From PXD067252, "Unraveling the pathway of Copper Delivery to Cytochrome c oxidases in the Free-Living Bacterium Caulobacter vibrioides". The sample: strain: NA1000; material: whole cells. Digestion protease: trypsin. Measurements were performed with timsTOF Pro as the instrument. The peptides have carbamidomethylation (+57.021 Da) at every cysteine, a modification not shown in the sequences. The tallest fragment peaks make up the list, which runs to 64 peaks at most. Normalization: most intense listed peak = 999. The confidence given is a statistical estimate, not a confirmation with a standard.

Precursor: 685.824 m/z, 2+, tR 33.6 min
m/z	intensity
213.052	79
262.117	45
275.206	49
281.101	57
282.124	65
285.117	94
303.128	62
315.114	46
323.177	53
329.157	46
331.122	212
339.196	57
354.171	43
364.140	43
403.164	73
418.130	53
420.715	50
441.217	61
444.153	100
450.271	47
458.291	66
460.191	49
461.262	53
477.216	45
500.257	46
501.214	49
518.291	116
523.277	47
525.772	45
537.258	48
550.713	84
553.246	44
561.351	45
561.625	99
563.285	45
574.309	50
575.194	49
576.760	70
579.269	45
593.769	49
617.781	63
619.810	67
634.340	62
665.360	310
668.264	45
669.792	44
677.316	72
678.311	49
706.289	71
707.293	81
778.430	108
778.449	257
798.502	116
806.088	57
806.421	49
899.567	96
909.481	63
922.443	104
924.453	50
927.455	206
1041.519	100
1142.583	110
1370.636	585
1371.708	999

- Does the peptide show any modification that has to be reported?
  No.

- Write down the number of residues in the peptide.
  12 residues long.

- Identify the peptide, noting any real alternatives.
  DNTMMLFGDAKK [99%]

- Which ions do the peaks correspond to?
  b2-NH3 at 213.052 | y2 at 275.206 | a3 at 303.128 | b3 at 331.122 | b4-H2O at 444.153 | int TMML at 477.216 | y5 at 518.291 | b5-H2O at 575.194 | y6 at 665.360 | prec-NH3++ at 677.316 | b6 at 706.289 | y7 at 778.449 | y8 at 909.481 | prec at 1370.636

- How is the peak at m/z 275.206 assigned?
  m/z 275.206, ion y2, the last 2 residues (KK), charge 1+.